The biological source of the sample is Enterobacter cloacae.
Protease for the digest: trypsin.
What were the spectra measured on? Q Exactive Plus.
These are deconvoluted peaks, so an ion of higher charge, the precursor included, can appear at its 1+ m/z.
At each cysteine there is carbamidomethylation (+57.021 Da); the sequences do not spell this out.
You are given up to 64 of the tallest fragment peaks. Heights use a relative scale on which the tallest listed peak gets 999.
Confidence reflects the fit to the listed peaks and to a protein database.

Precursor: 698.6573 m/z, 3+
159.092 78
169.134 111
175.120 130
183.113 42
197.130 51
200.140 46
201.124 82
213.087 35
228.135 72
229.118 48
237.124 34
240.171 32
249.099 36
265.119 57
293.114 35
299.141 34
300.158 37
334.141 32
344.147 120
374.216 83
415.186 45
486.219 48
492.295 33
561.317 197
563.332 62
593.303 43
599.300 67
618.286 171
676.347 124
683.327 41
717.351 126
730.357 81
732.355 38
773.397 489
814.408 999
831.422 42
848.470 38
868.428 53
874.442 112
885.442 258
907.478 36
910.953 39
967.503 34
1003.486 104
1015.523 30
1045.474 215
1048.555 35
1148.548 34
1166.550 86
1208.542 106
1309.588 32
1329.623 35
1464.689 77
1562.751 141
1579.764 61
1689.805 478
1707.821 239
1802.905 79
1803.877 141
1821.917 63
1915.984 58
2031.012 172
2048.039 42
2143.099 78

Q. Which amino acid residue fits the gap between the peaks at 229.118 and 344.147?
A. The match is aspartate (D): gap 115.029, residue mass 115.027.

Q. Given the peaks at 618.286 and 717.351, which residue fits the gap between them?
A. The interval measures 99.065 and matches valine (V), residue mass 99.068.

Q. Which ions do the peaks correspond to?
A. 159.092 is Imm-W | 175.120 is y1 | 201.124 is a2 | 229.118 is b2 | 300.158 is internal-DIA | 344.147 is b3 | 374.216 is y3 | 415.186 is internal-DDIA | 599.300 is b6 | 618.286 is y5 | 717.351 is y6 | 814.408 is y7 | 868.428 is b8-H2O | 885.442 is y8 | 1045.474 is y9 | 1208.542 is y10 | 1309.588 is y11

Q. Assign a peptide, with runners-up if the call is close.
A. LDDIAAWTYCAPVEDQAR - very high

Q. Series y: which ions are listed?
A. y1, y3, y5, y6, y7, y8, y9, y10 and y11.